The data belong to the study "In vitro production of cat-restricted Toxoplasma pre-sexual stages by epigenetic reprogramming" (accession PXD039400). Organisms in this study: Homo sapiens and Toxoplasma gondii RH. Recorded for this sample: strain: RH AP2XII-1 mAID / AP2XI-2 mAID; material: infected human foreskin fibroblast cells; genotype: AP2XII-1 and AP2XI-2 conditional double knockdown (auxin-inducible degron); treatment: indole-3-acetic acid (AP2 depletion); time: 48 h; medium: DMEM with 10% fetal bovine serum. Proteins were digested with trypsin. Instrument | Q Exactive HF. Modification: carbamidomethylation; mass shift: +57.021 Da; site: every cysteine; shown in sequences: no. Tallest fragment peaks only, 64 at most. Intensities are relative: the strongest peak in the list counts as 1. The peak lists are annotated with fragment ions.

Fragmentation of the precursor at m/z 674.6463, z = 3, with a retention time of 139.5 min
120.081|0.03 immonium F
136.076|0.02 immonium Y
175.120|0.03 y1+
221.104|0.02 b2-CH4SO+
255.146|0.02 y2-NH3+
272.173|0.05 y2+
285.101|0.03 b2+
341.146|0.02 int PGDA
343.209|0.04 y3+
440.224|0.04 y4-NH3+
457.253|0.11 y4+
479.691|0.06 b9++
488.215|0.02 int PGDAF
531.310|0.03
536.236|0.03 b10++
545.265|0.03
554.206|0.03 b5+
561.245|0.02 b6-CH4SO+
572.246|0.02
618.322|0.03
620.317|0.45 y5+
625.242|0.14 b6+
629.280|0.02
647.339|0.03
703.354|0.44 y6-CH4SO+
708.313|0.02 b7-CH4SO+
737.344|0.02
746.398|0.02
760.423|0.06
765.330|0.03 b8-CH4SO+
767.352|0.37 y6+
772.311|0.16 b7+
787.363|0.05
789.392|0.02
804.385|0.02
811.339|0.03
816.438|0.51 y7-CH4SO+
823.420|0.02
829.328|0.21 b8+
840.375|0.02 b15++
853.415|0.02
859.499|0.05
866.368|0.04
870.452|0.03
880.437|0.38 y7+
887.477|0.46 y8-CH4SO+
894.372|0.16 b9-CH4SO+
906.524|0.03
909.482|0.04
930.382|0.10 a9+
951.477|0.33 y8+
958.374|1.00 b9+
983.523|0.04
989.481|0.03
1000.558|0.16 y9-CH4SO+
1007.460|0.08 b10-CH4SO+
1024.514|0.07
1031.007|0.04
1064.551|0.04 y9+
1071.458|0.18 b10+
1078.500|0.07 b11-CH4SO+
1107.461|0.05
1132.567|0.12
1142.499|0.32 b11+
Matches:
- M[Oxidation]HPGDAFGELALM[Oxidation]YNAPR, probability 99%
Mods: oxidation on M1 and oxidation on M13
Formula: C88H132N24O27S2
Mass error: +1.8 ppm
Matched intensity: 87%
Cleavages seen: 14 of 17
From protein: cAMP-dependent protein kinase regulatory subunit (BN1205_089740, A0A0F7UTU3)
Species: Toxoplasma gondii
Residues whose order the peaks leave open: M1-H2, P3-D5